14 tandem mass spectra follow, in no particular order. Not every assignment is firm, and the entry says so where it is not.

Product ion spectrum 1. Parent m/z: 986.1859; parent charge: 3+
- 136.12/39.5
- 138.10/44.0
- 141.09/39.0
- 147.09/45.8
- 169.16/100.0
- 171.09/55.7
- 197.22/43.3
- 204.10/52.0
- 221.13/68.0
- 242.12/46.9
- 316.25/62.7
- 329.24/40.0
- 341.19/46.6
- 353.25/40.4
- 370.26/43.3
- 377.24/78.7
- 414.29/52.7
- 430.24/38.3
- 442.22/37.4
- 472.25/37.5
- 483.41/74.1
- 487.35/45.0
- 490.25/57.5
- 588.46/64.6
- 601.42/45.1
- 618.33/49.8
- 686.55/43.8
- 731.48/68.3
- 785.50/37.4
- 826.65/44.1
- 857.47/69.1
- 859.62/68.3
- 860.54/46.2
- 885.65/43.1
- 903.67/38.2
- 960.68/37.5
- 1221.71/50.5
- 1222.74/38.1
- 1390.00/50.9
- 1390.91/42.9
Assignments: none
Peptide: unidentified

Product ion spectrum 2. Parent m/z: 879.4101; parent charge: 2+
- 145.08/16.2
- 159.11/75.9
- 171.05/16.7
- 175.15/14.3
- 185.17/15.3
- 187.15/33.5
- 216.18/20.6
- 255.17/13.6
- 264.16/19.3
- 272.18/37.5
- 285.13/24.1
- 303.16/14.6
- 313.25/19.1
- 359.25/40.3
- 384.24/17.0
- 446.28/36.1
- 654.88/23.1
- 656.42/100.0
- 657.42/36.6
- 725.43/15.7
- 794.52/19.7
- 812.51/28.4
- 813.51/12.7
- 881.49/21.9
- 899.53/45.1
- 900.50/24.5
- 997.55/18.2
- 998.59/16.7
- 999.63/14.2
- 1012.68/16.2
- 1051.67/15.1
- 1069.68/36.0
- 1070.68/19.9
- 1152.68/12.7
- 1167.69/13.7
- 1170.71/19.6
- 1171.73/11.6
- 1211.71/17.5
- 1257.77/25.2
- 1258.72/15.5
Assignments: none
Peptide: no reliable match

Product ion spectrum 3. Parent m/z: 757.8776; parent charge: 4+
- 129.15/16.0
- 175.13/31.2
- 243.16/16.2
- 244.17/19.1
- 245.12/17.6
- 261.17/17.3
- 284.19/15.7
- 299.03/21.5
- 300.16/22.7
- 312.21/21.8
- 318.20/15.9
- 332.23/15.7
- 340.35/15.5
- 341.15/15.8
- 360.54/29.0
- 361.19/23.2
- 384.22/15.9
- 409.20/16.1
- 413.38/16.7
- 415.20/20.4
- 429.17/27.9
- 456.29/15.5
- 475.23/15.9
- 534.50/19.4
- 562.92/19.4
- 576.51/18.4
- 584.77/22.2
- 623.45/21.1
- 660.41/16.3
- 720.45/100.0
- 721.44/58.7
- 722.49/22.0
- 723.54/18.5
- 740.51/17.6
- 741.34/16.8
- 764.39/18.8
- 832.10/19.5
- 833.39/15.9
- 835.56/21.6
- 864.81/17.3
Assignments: none
Peptide: no peptide assigned

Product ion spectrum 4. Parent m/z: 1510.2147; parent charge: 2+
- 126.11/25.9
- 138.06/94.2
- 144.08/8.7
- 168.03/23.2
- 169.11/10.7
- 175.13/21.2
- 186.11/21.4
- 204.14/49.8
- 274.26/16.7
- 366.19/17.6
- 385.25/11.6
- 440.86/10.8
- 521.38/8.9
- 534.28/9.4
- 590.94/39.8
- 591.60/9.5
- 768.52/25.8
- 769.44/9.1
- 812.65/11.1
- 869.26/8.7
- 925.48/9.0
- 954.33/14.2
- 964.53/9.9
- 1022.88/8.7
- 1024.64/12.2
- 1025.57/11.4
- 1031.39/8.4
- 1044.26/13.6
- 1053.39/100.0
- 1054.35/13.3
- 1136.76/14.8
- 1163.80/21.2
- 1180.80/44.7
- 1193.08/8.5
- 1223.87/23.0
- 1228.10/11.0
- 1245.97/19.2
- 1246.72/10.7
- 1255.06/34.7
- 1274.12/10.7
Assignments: none
Peptide: unidentified

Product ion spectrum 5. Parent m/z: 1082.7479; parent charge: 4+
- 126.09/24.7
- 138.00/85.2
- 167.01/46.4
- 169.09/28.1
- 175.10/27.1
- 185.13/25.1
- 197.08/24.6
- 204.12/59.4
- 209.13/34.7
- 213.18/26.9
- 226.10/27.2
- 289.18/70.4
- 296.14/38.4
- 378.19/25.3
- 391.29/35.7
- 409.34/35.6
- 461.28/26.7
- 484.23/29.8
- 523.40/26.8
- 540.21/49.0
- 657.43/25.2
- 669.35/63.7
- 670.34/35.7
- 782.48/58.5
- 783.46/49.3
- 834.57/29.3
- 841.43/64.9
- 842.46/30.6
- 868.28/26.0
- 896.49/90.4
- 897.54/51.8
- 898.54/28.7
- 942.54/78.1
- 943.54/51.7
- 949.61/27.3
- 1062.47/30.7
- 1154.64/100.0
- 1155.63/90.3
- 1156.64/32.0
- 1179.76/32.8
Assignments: none
Peptide: no confident match

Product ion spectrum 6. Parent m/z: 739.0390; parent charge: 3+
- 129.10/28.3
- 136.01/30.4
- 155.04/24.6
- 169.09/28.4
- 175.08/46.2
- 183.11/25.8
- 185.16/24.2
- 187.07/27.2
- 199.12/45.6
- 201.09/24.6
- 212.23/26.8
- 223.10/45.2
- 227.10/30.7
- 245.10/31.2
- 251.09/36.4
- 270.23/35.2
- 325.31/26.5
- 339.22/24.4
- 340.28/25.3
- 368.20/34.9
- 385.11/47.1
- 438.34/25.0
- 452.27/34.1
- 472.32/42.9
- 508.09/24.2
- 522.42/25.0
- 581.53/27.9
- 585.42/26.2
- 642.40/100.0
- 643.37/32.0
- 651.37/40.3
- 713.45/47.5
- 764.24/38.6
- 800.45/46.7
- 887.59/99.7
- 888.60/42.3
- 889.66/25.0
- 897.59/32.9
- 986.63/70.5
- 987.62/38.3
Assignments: y6 = 642.40, y9 = 887.59, y10 = 986.63, y7 = 713.45, y8 = 800.45, y1 = 175.08, a2 = 223.10, y4 = 472.32, y9 iso1 = 888.60, y10 iso1 = 987.62, b2 = 251.09, y2-H2O = 270.23, y6 iso1 = 643.37, imm. Y = 136.01, y5 = 585.42
Peptide: SYSTSS[Phospho]PINIVVSSAGLSPIR (confidence 0.55) / SYSTS[Phospho]SPINIVVSSAGLSPIR (confidence 0.15) / SYS[Phospho]TSSPINIVVSSAGLSPIR (confidence 0.15) / SYST[Phospho]SSPINIVVSSAGLSPIR (confidence 0.10)

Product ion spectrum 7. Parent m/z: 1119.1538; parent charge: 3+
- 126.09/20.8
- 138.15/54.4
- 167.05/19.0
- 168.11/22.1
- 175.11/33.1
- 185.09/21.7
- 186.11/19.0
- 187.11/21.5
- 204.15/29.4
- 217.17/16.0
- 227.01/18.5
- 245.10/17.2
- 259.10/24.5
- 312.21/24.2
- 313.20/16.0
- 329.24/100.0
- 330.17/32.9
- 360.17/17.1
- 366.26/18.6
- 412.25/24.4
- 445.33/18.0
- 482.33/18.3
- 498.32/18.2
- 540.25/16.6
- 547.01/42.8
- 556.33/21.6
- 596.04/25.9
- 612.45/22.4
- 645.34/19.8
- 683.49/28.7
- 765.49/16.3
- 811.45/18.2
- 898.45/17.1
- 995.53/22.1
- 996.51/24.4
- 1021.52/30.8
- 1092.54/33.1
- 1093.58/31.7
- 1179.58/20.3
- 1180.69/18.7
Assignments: none
Peptide: no reliable match

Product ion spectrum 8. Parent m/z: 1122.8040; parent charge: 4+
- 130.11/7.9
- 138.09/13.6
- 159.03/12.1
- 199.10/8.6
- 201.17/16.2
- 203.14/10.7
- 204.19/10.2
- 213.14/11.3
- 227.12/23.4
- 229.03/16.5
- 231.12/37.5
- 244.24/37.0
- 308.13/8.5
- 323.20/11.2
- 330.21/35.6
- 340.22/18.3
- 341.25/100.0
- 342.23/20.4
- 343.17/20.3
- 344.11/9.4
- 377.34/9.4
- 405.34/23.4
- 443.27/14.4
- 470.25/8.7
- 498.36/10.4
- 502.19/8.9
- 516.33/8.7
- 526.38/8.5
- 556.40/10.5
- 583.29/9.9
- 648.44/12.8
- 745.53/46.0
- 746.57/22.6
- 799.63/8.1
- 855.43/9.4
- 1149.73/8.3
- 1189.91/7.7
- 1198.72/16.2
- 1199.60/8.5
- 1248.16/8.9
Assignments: none
Peptide: unidentified

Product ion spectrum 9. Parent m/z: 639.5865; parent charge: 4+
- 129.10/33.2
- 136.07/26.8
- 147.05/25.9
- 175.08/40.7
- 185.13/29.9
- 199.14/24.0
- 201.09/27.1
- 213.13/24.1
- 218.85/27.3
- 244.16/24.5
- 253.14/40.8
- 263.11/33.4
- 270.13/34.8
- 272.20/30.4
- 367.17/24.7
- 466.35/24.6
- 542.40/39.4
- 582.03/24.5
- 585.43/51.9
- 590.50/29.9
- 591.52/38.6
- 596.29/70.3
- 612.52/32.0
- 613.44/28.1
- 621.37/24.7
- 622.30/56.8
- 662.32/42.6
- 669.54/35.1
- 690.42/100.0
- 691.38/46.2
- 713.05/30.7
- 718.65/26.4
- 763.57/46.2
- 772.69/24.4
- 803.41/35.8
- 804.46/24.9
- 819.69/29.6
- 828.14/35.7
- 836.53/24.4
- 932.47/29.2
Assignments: b6 = 690.42, y5 = 585.43, b6 iso1 = 691.38, y14-H3PO4^2 = 763.57, y11^2 = 662.32, b2-NH3 = 253.14, y1 = 175.08, b7 = 803.41, y15-H3PO4^2 = 828.14, y12-H3PO4^2 = 669.54, b2 = 270.13, b8 = 932.47, y3^2 = 201.09, y12^2 = 718.65, b3 = 367.17
Peptide: IRPPPELETSLTERPSS[Phospho]PSLLR (confidence 0.70) / IRPPPELETSLTERPS[Phospho]SPSLLR (confidence 0.15) / IRPPPELETSLT[Phospho]ERPSSPSLLR (confidence 0.05)

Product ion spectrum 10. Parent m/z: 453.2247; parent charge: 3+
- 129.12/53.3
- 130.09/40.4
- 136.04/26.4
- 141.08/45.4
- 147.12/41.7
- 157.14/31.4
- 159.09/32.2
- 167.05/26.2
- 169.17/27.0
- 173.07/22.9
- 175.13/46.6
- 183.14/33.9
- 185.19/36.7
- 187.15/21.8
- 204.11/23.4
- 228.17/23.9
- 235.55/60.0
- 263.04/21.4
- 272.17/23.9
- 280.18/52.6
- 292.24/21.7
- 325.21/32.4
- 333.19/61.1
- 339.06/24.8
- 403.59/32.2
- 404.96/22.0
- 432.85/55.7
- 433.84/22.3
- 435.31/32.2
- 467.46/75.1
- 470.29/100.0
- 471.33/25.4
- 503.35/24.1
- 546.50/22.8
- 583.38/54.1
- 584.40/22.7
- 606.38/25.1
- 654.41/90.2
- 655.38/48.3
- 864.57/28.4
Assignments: y4 = 470.29, y6 = 654.41, y9-H3PO4^2 = 467.46, y3 = 333.19, y8^2 = 432.85, y5 = 583.38, y6 iso1 = 655.38, y1 = 175.13, a2 = 141.08, y1-H2O = 157.14, y8 = 864.57, b2 = 169.17, y3^2 = 167.05, y4 iso1 = 471.33, b7-H3PO4 = 606.38, a3 = 228.17, y11-H3PO4^2 = 546.50, y5 iso1 = 584.40, y5^2 = 292.24
Peptide: APSAS[Phospho]PLAIHASR (confidence 0.85) / APS[Phospho]ASPLAIHASR (confidence 0.15)

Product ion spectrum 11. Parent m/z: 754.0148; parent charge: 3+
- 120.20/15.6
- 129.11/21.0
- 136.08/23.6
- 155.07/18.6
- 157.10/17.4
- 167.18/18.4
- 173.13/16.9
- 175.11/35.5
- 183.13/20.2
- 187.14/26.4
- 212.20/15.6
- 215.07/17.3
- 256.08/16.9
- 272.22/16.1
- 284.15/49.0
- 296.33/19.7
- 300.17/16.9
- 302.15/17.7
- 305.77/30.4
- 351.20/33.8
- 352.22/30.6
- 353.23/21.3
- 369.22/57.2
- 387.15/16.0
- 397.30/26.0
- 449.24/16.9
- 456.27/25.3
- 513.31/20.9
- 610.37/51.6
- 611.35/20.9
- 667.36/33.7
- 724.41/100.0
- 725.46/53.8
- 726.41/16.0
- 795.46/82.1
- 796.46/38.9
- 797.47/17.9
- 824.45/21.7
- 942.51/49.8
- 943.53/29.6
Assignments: y8 = 724.41, y9 = 795.46, y3 = 369.22, y8 iso1 = 725.46, y6 = 610.37, y10 = 942.51, y9 iso1 = 796.46, y1 = 175.11, b4-H3PO4 or y3-H2O = 351.20, y7 = 667.36, y6^2 = 305.77, y10 iso1 = 943.53, y4 = 456.27, b9-H3PO4 = 824.45, y5 = 513.31, y6 iso1 = 611.35, b2-H3PO4 = 183.13, y1-H2O = 157.10, b4 = 449.24, y2 = 272.22, imm. F = 120.20
Peptide: IS[Phospho]PAPSDSSPGELFAGGPGSPPR (confidence 0.95)

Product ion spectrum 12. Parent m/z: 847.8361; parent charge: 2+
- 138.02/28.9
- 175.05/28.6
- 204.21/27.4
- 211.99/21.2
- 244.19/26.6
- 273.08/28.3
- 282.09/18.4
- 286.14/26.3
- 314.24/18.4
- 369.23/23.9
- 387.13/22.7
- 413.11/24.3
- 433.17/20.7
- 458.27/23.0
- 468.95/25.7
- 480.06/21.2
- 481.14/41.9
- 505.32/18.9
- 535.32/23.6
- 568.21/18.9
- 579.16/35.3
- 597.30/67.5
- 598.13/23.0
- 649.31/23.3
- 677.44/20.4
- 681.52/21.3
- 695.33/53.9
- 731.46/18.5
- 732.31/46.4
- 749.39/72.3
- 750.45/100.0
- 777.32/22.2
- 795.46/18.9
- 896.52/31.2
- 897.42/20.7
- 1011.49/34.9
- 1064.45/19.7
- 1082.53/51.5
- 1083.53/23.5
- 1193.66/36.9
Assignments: y5 = 597.30, y10-H3PO4 = 1082.53, y9-H3PO4 = 1011.49, y8-H3PO4 = 896.52, b3 = 273.08, y3 = 413.11, b4-H2O = 369.23, y10-H3PO4 iso1 = 1083.53, y5 iso1 = 598.13, b4 = 387.13, y8-H3PO4 iso1 = 897.42, b6-H2O = 568.21, y7-H3PO4 = 795.46
Peptide: TGNNQADTES[Phospho]PSHEK (confidence 0.90) / TGNNQADTESPS[Phospho]HEK (confidence 0.05)

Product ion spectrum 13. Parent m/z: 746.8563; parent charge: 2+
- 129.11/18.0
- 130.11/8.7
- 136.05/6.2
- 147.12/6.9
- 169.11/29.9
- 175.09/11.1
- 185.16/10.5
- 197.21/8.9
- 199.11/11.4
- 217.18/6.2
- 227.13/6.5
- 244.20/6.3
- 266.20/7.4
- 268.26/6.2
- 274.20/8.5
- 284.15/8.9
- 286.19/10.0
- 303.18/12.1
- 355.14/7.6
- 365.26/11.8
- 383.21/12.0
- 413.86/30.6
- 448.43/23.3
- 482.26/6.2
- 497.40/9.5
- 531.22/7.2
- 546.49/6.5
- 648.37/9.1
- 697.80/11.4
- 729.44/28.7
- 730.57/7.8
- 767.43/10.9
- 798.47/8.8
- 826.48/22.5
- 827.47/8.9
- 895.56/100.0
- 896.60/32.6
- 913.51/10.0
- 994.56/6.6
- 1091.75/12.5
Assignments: y8-H3PO4 = 895.56, y6 = 729.44, y1-H2O = 129.11, y10-H3PO4 = 1091.75, y2 = 303.18, b4-H2O = 383.21, y6^2 = 365.26, precursor-H3PO4^2 = 697.80, b2-H2O = 199.11, b3-H2O or y2-NH3 = 286.19, y8^2 = 497.40, y7-H3PO4 = 798.47, y6 iso1 = 730.57, y4 = 531.22, y1 = 147.12, y9-H3PO4 = 994.56, y10-H3PO4^2 = 546.49, b2 = 217.18, b5-H2O = 482.26
Peptide: ESSPVPS[Phospho]PTLDRK (confidence 0.99)

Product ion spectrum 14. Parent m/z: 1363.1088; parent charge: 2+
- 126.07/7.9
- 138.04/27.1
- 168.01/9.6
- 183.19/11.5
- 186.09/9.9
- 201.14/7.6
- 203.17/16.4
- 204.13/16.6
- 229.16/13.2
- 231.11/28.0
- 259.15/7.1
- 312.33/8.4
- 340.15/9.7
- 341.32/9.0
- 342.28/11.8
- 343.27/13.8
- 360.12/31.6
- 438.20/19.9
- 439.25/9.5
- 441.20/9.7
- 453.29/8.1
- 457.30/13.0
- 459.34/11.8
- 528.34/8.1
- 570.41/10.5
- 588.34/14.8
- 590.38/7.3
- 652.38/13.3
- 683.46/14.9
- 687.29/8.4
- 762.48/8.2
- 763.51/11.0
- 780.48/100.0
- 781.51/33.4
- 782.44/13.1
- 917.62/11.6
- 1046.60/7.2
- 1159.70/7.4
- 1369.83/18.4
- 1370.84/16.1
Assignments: y7 = 780.48, y7 iso1 = 781.51, b3 = 360.12, b2 = 231.11, y12 = 1369.83, a2 = 203.17, y12 iso1 = 1370.84, y6 = 683.46, b5 = 588.34, y3 = 343.27, y2-NH3 = 229.16, y4 = 457.30, b3-H2O = 342.28, b4 = 459.34, y8 = 917.62, y7-NH3 = 763.51, b5-H2O = 570.41, b4-H2O = 441.20, b6 = 687.29, y7-H2O = 762.48, y10 = 1159.70, y9 = 1046.60
Peptide: TEEVEVES[Phospho]EEDPILEHPPENPVK (confidence 0.99)

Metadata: The sample material stems from Mus musculus. These spectra were measured on Orbitrap Fusion Lumos. The fragment scans are low resolution (about ±0.5 m/z).